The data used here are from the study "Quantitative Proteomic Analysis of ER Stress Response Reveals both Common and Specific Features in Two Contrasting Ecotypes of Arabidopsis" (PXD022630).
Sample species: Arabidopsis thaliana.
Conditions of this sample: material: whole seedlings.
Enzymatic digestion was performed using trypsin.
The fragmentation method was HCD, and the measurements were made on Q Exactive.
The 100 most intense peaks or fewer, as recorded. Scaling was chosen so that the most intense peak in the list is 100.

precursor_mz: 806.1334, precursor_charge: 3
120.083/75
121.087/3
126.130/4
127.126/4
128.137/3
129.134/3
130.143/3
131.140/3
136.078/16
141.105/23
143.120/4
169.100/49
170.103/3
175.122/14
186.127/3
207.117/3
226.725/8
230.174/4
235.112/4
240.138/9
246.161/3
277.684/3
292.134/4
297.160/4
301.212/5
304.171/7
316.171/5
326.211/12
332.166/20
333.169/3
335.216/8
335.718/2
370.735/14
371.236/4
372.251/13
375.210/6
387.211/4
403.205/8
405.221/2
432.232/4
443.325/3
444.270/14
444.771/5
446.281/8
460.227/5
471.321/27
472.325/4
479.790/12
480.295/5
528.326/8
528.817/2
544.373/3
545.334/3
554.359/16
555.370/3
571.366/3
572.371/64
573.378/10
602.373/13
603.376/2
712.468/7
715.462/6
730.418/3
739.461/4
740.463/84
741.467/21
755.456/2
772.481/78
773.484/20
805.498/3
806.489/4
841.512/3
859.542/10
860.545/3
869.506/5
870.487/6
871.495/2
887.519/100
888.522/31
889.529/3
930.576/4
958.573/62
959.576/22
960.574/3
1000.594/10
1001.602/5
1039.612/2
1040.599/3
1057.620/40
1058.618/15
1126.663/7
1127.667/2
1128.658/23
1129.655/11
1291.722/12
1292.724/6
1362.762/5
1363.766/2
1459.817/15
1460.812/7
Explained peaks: y1 +R (175.122), y2 +A (246.161), y4 +SL (446.281), y6 +GV (602.373), y7 +L (715.462), y8 +G (772.481), y11++ +GIN (528.817), b1 +(tmt)-A (301.212), b2 +A (372.251), b3 +V (471.321), b4 +T (572.371), b6 +PA (740.463), b8 +FA (958.573), b10 +PA (1126.663), y5-NH3 (528.326), y8-NH3 (755.456), y11-NH3 (1039.612), b4-H2O (554.359), a3 (443.325), a4 (544.373), a6 (712.468), a8 (930.576), PA-CO internal (141.105), PA internal (169.100), AY-CO internal (207.117), AY internal (235.112), APA internal (240.138), YAG internal (292.134), PAF internal (316.171), PAY internal (332.166), VSLA internal (371.236), PAFA internal (387.211), APAY internal (403.205), YAGI internal (405.221), PAYAG internal (460.227), imm(F) (120.083), imm(Y) (136.078), intact tag (230.174), reporter (126.130), reporter (127.126), reporter (128.137), reporter (129.134), reporter (130.143), reporter (131.140), imm(F) isotope (121.087), PA internal isotope (170.103), PAY internal isotope (333.169), b3 isotope (472.325), b4-H2O isotope (555.370), b4 isotope (573.378), y6 isotope (603.376), b6 isotope (741.467), y8 isotope (773.484), b8 isotope (959.576), b8 2nd isotope (960.574), y11-NH3 isotope (1040.599), b10 isotope (1127.667)
Match: (tmt)-AAVTPAFAPAYAGINGLGVSLAR, 99%
Modifications: a TMT 6/10/11-plex tag on the N-terminus; Chemical formula: C108[13C]4H179N28[15N]O30; Theoretical neutral mass: 2415.3477 Da; Precursor mass error: +12.7 ppm; Intensity explained: 64%; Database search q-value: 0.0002; Measured neutral mass: 2415.378 Da; Order taken from the database: P5-A6, F7-A8, P9-A10, Y11-A12, G13-N15, G18-V19, S20-L21